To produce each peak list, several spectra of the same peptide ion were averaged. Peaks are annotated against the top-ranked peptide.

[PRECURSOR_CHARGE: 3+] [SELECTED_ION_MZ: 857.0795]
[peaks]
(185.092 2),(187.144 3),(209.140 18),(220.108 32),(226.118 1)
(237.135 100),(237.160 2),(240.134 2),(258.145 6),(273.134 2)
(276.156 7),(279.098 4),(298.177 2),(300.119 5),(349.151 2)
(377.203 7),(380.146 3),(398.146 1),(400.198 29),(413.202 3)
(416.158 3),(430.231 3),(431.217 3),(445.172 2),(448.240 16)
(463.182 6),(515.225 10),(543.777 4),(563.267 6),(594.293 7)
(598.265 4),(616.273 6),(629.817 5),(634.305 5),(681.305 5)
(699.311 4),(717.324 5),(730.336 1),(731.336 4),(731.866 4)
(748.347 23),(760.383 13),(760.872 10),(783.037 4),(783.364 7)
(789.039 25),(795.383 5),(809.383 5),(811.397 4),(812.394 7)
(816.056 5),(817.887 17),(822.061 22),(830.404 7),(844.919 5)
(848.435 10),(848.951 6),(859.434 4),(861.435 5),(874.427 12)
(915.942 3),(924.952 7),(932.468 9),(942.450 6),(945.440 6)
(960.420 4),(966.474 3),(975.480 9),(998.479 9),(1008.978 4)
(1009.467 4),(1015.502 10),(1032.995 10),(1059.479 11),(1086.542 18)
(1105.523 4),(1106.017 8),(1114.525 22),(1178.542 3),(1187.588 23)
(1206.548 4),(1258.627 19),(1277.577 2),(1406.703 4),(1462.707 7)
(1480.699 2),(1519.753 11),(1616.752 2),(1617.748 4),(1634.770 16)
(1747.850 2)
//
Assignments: y2 +EK at 276.16 | y3 +T at 377.20 | y4 +A at 448.24 | y5 +D at 563.27 | y6 +A at 634.31 | y7 +N at 748.35 | y8 +L at 861.44 | y8++ at 431.22 | y9 +A at 932.47 | b2 +VH at 237.14 | b3 +Y at 400.20 | b4 +D at 515.23 | b5 +T at 616.27 | b6 +T at 717.32 | b7 +L at 830.40 | y2-H2O at 258.15 | y4-H2O at 430.23 | y5-H2O++ at 273.13 | y7-H2O at 730.34 | y10-CH4SO at 1015.50 | b5-H2O at 598.27 | b6-H2O at 699.31 | b7-H2O at 812.39 | a2 at 209.14 | int. YD at 279.10 | int. YDT at 380.15 | int. HYD at 416.16
Candidate: VHYDTTLNGGFATA(+42.05)M(+15.99)ALNADATEK [high]
Mods: trimethylation on A14 and oxidation on M15 | Chemical formula: C111H173N29O39S | Intensity explained: 39% | Bond coverage: 14 of 23 | Protein: Carbamoyl phosphate synthase large chain (carB, P00968) | Taxon: Escherichia coli

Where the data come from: Sample organism: Escherichia coli. Ions fragmented via HCD.